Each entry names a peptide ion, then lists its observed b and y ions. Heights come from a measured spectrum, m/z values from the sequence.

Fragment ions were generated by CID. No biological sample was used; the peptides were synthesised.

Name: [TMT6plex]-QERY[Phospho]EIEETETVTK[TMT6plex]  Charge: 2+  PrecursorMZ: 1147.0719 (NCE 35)
358.2288 10 b1
376.2757 67 y1
477.3234 82 y2
487.2714 32 b2
518.7898 2 y7^2+
576.3918 43 y3
629.2894 23 b7^2+
643.3725 21 b3
677.4395 66 y4
693.8106 9 b8^2+
704.3745 9 y10^2+
744.3345 6 b9^2+
806.4821 44 y5
808.8558 12 b10^2+
825.8893 5 y11^2+
859.3796 3 b11^2+
886.4022 28 b4
903.9398 16 y12^2+
907.5298 100 y6
908.9138 52 b12^2+
959.4377 26 b13^2+
968.4611 9 y13^2+
1015.4448 60 b5
1036.5724 90 y7
1128.5288 43 b6
1165.6150 39 y8
1257.5714 65 b7
1278.6990 54 y9
1386.6140 54 b8
1407.7416 14 y10
1487.6616 5 b9
1616.7042 32 b10
1650.7712 9 y11
1806.8724 16 y12
1816.8203 14 b12
1917.8680 15 b13
1935.9150 5 y13

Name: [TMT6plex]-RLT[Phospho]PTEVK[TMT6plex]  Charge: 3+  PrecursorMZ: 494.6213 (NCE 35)
193.6393 7 b1^2+
250.1813 4 b2^2+
302.6970 1 y3^2+
340.6883 58 b3^2+
353.2209 2 y4^2+
376.2757 39 y1
386.2713 4 b1
389.2147 1 b4^2+
401.7472 94 y5^2+
439.7386 2 b5^2+
475.3441 42 y2
504.2599 11 b6^2+
548.7963 1 y7^2+
553.7941 11 b7^2+
604.3867 31 y3
680.3694 11 b3
705.4344 6 y4
802.4872 100 y5

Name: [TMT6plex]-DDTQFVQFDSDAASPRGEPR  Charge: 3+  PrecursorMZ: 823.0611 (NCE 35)
272.1717 16 y2
345.1971 2 b1
458.2358 1 y4
460.2241 6 b2
470.7516 9 y9^2+
561.2718 1 b3
571.7811 11 y11^2+
689.3303 5 b4
766.8580 1 y14^2+
836.3987 6 b5
935.4672 7 b6
940.4959 2 y9
1004.4796 12 y18^2+
1005.4738 6 b16^2+
1033.9845 3 b17^2+
1061.9930 5 y19^2+
1063.5258 5 b7
1098.5057 100 b18^2+
1142.5549 1 y11
1147.0321 3 b19^2+
1325.6211 9 b9
1527.6801 6 b11

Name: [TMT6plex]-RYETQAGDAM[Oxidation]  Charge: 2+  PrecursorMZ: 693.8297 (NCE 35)
454.2454 1 b5^2+
480.1759 1 y5
489.7639 1 b6^2+
518.2747 2 b7^2+
575.7881 100 b8^2+
611.3067 15 b9^2+
678.3773 3 b3
907.4835 2 b5
978.5206 1 b6
1150.5690 1 b8
1221.6061 2 b9

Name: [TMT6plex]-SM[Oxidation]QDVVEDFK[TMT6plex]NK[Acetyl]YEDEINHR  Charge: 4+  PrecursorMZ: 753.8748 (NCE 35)
304.8105 6 y7^3+
312.1779 5 y2
317.2022 2 b1
334.6774 11 y5^2+
415.8668 6 y9^3+
426.2208 20 y3
456.7121 4 y7^2+
464.2376 5 b2
538.2438 5 y8^2+
539.3049 15 y4
572.9671 9 y11^3+
592.2962 6 b3
621.9899 37 y12^3+
623.2966 9 y9^2+
646.6730 100 b12^3+
660.3322 7 y13^3+
668.3475 17 y5
680.3180 15 y10^2+
703.3464 9 y14^3+
707.3232 41 b4
736.3692 52 y15^3+
744.0416 19 b14^3+
769.3920 7 y16^3+
782.3839 4 b15^3+
783.3744 23 y6
806.3916 42 b5
807.7343 15 y17^3+
827.4316 40 b10^2+
850.4205 2 y18^3+
858.9470 29 y11^2+
863.0928 6 b17^3+
884.4530 32 b11^2+
901.1071 4 b18^3+
905.4600 15 b6
912.4170 33 y7
932.4812 34 y12^2+
946.7934 10 b19^3+
969.5058 21 b12^2+
989.9946 48 y13^2+
1034.5026 5 b7
1051.0375 34 b13^2+
1054.5160 90 y14^2+
1075.4803 37 y8
1104.0502 32 y15^2+
1115.5587 10 b14^2+
1149.5295 6 b8
1153.5844 5 y16^2+
1173.0723 9 b15^2+
1237.5935 7 b16^2+
1245.5858 5 y9
1348.6448 4 y19^2+
1351.1570 14 b18^2+
1359.6288 3 y10
1419.6864 1 b19^2+

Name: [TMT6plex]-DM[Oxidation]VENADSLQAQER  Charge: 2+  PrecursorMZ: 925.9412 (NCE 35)
345.1971 13 b1
432.2201 2 y3
473.7331 3 y8^2+
492.2325 3 b2
503.2572 5 y4
591.3010 3 b3
631.3158 5 y5
720.3436 7 b4
744.3999 4 y6
831.4319 100 y7
834.3865 4 b5
905.4236 2 b6
946.4589 10 y8
1017.4960 9 y9
1020.4506 43 b7
1107.4825 3 b8
1131.5389 24 y10
1220.5667 4 b9
1260.5815 15 y11
1348.6252 6 b10
1359.6499 8 y12
1419.6624 3 b11
1506.6853 7 y13
1547.7209 1 b12
1676.7635 6 b13